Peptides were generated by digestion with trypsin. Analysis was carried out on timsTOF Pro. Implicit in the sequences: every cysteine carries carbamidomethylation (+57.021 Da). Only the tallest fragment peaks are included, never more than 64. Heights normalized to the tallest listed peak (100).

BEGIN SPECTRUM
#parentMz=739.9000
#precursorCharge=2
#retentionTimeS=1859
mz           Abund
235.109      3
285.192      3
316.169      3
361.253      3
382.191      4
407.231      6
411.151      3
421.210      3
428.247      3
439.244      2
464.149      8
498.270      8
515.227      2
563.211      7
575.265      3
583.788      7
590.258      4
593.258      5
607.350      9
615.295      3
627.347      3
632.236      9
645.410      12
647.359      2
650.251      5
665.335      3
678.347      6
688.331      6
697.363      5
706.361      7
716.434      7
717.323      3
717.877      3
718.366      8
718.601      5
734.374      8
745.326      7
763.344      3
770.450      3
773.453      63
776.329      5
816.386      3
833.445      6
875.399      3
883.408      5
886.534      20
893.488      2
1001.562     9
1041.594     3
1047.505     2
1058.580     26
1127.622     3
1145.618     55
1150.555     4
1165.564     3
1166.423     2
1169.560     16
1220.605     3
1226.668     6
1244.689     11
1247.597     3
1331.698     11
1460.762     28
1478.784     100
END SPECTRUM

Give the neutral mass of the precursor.
Multiplying (m/z − 1.00728) by 2 gives a neutral mass of 1477.785 Da.

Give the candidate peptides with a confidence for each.
FSVSGDLGAGNITLK [secure, 99%]

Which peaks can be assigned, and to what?
235.109 [b2], 316.169 [b3-H2O], 421.210 [b4], 593.258 [b6], 688.331 [b7-H2O], 716.434 [y7], 773.453 [y8], 816.386 [b9-H2O], 886.534 [y9], 1001.562 [y10], 1058.580 [y11], 1127.622 [y12-H2O], 1145.618 [y12], 1226.668 [y13-H2O], 1244.689 [y13], 1331.698 [y14], 1478.784 [prec]

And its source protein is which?
DNA sliding clamp PCNA (AM587_10012747, A0A0W8CK68), residues 169 to 183; number of other genes with the same peptide: 1.

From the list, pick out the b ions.
b2, b4 and b6.

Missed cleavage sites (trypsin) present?
There are none.

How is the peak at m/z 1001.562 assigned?
For m/z 1001.562, the assignment is y10: the last 10 residues (DLGAGNITLK), charge 1+.